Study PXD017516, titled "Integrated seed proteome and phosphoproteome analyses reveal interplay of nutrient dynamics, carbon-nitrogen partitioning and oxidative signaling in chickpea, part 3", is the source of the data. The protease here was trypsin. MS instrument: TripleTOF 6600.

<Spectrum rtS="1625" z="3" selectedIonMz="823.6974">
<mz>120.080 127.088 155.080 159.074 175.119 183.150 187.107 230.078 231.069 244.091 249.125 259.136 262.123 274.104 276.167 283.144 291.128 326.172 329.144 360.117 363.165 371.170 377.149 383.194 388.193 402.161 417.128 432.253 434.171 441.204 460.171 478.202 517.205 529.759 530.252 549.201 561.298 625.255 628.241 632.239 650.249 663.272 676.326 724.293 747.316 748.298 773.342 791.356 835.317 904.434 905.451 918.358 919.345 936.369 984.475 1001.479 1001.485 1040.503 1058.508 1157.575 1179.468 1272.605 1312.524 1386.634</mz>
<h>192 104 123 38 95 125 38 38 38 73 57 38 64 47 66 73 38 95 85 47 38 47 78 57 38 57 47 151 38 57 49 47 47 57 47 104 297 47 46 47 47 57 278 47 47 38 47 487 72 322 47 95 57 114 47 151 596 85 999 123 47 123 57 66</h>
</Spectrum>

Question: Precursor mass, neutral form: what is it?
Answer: Using (m/z − 1.00728) × 3, the mass is 2468.070 Da.

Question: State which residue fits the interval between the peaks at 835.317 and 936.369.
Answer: The two peaks differ by 101.052; this matches threonine (T), residue mass 101.048.

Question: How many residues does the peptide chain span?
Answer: Number of residues: 23.

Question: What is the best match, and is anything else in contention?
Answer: {"ASDQM(+15.99)TGQTFNDVGPLDDEGVTR": "99%"}

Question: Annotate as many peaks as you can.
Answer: 175.119 -> y1, 276.167 -> y2, 432.253 -> y4, 561.298 -> y5, 676.326 -> y6, 791.356 -> y7, 904.434 -> y8, 1001.485 -> y9, 1058.508 -> y10, 529.759 -> y10++, 1157.575 -> y11, 1272.605 -> y12, 1386.634 -> y13, 159.074 -> b2, 274.104 -> b3, 402.161 -> b4, 549.201 -> b5, 650.249 -> b6, 835.317 -> b8, 936.369 -> b9, 1312.524 -> b12, 259.136 -> y2-NH3, 773.342 -> y7-H2O, 984.475 -> y9-NH3, 1040.503 -> y10-H2O, 632.239 -> b6-H2O, 918.358 -> b9-H2O, 919.345 -> b9-NH3, 1179.468 -> b11-H2O, 127.088 -> int(GP-CO), 155.080 -> int(GP), 230.078 -> int(ND), 244.091 -> int(DQ), 326.172 -> int(PLD), 329.144 -> int(NDV), 363.165 -> int(TFN), 377.149 -> int(QM(+15.99)T), 383.194 -> int(GPLD), 434.171 -> int(QM(+15.99)TG), 120.080 -> F immonium